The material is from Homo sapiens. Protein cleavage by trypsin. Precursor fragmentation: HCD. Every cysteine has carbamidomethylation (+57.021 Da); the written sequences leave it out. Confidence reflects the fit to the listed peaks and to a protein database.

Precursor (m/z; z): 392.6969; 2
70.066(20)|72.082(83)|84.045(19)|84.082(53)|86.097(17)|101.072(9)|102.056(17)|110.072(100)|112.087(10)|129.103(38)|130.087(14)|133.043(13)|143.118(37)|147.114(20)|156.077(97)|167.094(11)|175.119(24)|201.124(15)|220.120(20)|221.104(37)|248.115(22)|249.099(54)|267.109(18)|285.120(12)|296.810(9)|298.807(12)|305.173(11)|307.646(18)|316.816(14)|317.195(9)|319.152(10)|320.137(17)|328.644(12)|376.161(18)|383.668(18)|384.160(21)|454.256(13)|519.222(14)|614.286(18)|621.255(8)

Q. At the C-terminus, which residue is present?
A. Arginine [R].

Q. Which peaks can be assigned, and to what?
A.
72.082 immonium V
110.072 immonium H
112.087 immonium R-NH3
133.043 immonium C(cam)
143.118 a2+
175.119 y1+
307.646 y5++
317.195 y3+
454.256 y4+
614.286 y5+

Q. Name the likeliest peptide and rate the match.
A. AVCHAAR
ID confidence: 0.98